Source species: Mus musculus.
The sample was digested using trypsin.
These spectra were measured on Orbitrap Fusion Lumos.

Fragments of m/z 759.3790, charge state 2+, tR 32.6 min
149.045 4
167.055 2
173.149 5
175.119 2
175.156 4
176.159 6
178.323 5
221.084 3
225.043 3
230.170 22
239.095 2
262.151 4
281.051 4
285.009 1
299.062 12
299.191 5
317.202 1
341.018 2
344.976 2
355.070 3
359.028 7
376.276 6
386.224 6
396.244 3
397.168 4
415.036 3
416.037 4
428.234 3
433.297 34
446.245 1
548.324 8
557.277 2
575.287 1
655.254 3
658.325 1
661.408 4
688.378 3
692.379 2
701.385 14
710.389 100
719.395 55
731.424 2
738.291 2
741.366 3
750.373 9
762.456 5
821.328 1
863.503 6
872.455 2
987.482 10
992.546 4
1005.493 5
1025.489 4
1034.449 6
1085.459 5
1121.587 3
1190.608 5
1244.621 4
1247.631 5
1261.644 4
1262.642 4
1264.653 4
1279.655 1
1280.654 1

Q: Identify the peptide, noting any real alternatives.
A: (+229.16)-S(+79.97)EETTIDGK(+229.16) (99%)

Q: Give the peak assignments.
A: 710.389 -> precursor-H3PO4(2+), 433.297 -> y2, 230.170 -> tag ion, 987.482 -> b7-H3PO4, 750.373 -> precursor-H2O(2+), 548.324 -> y3, 376.276 -> y1, 863.503 -> y6, 762.456 -> y5, 1085.459 -> b7, 661.408 -> y4, 992.546 -> y7, 397.168 -> b1, 428.234 -> b2-H3PO4, 1121.587 -> y8, 655.254 -> b3, 557.277 -> b3-H3PO4, 872.455 -> b6-H3PO4, 738.291 -> b4-H2O, 658.325 -> b4-H3PO4

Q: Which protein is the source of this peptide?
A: Triadin (Trdn, E9Q9K5), residues 335 to 343.

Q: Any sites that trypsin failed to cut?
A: No.